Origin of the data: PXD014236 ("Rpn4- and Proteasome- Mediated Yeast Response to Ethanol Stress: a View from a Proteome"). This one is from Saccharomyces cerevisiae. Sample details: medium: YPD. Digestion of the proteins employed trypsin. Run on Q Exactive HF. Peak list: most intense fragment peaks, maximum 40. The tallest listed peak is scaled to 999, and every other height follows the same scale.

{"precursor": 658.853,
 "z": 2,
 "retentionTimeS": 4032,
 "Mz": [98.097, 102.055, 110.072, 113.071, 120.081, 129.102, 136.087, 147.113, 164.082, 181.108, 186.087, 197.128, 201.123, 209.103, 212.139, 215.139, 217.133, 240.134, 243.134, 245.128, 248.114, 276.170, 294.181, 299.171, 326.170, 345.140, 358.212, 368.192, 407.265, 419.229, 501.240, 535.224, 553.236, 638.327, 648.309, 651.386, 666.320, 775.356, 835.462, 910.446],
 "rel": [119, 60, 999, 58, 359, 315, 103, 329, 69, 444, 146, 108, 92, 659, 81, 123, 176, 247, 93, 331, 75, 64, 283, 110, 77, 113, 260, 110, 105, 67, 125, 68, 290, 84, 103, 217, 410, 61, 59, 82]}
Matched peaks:
ion	m/z
y1 +K	147.11
y2 +F	294.18
y3 +L	407.27
y5 +PF	651.39
b2 +HA	209.10
b5 +TNE	553.24
b6 +L	666.32
b8 +PF	910.45
y1-H2O	129.10
y2-H2O	276.17
b5-H2O	535.22
b6-H2O	648.31
a2	181.11
a6	638.33
int(EL-CO)	215.14
int(PF-CO)	217.13
int(EL)	243.13
int(PF)	245.13
int(TNE)	345.14
int(LPF)	358.21
imm E	102.06
imm H	110.07
imm F	120.08
Top hit: HATNELPFLFK
Confidence in the match: high
Formula: C63H93N15O16
Calculated mass: 1315.6925 Da
Share of listed intensity explained: 78%
Bond coverage: 6 of 10
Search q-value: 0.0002
Protein: Mannose-6-phosphate isomerase (PMI40, P29952)
Protein positions: 88-98
Protein's organism: Saccharomyces cerevisiae
Observed mass: 1315.691 Da
Peptide ends: one end was not made by the enzyme